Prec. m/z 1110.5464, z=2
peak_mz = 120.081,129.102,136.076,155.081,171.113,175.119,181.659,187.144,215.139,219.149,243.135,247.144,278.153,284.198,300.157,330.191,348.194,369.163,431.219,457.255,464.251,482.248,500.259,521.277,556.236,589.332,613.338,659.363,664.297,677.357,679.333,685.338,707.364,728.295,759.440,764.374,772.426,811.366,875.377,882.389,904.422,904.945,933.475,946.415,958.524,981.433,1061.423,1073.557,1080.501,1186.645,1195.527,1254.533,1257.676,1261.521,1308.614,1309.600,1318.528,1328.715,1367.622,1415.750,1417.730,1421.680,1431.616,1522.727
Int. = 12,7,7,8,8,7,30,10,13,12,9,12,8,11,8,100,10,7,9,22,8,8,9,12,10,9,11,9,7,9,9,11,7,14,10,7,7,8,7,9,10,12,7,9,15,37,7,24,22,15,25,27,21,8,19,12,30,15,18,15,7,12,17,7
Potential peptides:
* LGLEPGMTLLDVGC(+57.02)GWGSVMK (very strong)
Elemental formula: C97H158N24O29S3 | Theoretical neutral mass: 2219.0789 Da | Mass error: -0.3 ppm | Precursor neutral mass: 2219.078 Da | Residues the ladder does not order: L1-G2, P5-M7, G13-C14, S18-V19, M20-K21
Fragment matches: 981.433 y9 | 1195.527 y11 | 1080.501 y10 | 1308.614 y12 | 521.277 y5 | 1421.680 y13 | 284.198 b3 | 613.338 int(PGMTLL) | 904.422 y17++ | 171.113 b2 | 278.153 y2 | 464.251 y4 | 300.157 int(GLE) | 129.102 y1-H2O | 764.374 y7 | 1522.727 y14 | 707.364 y6
Probable co-eluting peptide: FVTLTDILGAEDAFGDM(+15.99)DFK, 2+, precursor 1111.02. Ions: 247.144 b2 | 348.194 b3 | 728.295 y6 | 1061.423 y9 | 1318.528 y12 | 1431.616 y13

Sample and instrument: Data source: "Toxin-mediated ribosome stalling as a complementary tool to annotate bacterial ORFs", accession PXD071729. Material from Mycobacterium tuberculosis H37Rv was analysed. Digestion of the proteins employed trypsin. Source instrument: Orbitrap Eclipse.